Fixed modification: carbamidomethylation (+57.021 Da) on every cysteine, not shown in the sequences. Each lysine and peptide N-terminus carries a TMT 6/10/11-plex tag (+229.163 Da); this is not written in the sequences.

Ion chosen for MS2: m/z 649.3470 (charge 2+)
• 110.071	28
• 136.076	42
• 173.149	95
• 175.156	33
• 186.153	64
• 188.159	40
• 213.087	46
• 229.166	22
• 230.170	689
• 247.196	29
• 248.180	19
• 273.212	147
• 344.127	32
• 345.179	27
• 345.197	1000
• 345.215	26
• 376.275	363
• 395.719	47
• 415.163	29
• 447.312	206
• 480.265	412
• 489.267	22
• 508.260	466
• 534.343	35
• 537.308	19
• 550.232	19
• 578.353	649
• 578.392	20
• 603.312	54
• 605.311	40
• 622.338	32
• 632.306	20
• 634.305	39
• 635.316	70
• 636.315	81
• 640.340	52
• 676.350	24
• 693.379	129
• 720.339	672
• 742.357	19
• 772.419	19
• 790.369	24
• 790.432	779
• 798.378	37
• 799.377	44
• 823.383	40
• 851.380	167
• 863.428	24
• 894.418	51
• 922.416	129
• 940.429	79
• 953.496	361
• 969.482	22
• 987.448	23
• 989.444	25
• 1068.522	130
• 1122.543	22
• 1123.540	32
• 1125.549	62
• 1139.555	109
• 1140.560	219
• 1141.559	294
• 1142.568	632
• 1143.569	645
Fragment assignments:
* 376.275 = y1 +K
* 447.312 = y2 +A
* 578.353 = y3 +M
* 693.379 = y4 +D
* 790.432 = y5 +P
* 395.719 = y5++
* 953.496 = y6 +Y
* 345.197 = b1 +D
* 508.260 = b2 +Y
* 605.311 = b3 +P
* 720.339 = b4 +D
* 851.380 = b5 +M
* 922.416 = b6 +A
* 676.350 = y4-NH3
* 772.419 = y5-H2O
* 480.265 = a2
* 823.383 = a5
* 894.418 = a6
* 640.340 = p-H2O++
* 213.087 = int. PD
* 344.127 = int. PDM
* 415.163 = int. PDMA
* 136.076 = Y immonium
* 230.170 = whole tag
Best candidate: DYPDMAK
Reliability: almost certain
Modifications: only the fixed ones; Formula: C52[13C]8H94N10[15N]2O17S; Precursor mass error: +0.4 ppm; Cleavages seen: 6 of 6; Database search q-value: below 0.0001

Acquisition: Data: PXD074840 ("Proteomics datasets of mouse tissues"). The biological material was derived from Mus musculus. Sample details: strain: C57BL/6N; sex: male and female mixed in TMT set. The digesting enzyme was trypsin. These are HCD spectra acquired on Orbitrap Exploris 240.